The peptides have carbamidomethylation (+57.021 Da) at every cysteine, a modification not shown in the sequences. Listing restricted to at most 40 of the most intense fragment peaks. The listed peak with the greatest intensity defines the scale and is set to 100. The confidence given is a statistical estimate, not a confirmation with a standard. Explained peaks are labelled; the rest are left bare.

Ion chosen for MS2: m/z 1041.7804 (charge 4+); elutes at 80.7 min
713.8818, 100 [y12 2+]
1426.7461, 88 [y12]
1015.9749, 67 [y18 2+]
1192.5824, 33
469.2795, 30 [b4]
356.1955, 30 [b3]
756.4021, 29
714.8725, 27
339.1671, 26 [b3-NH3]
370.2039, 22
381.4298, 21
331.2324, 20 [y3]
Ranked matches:
1) QNLLQAAGNVGQASGELLQQIGESDTDPHFQDVLMQLAK [low, 60%]

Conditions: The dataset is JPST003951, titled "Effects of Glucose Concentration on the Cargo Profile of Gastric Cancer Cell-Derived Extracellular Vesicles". The material is from Mus musculus. Sample details: strain: GAN-KP gastric cancer cells; material: extracellular vesicles from conditioned medium. Digestion protease: trypsin. The measurements were made on Q Exactive.